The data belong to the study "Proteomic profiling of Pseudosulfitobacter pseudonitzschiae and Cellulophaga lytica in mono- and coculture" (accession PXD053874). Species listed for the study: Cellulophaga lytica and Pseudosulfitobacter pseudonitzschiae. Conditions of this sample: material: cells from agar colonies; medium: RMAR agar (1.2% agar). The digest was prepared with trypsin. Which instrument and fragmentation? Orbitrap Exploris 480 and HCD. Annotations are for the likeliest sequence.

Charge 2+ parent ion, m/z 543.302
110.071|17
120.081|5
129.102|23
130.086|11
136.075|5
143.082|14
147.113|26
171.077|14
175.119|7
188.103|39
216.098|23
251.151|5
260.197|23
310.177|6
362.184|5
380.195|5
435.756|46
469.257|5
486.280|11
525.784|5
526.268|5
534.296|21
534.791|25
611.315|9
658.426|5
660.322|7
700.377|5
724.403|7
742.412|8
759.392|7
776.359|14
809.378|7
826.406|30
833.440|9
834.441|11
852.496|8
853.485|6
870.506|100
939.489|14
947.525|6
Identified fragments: 147.11 y1 +K, 260.20 y2 +L, 658.43 y5 +RIE, 870.51 y7 +PD, 435.76 y7 2+, 486.28 y8 2+ +T, 216.10 b2 +NT, 826.41 b7, 939.49 b8 +L, 129.10 y1-H2O, 130.09 y1-NH3, 852.50 y7-H2O, 853.49 y7-NH3, 809.38 b7-NH3, 188.10 a2, 534.30 precursor-H2O 2+, 534.79 precursor-NH3 2+, 611.32 int(PDRIE), 724.40 int(PDRIEL)
Call: NTPDRIELK
Conf.: near certain
Competing matches: n/a
Calculated monoisotopic mass: 1084.5877 Da
Intensity explained: 73%
Cleavages seen: 5 of 8
From protein: Large ribosomal subunit protein bL33 (rpmG, F0R9J3)
Protein positions: 36-44
Species: Cellulophaga lytica
Precursor neutral mass: 1084.589 Da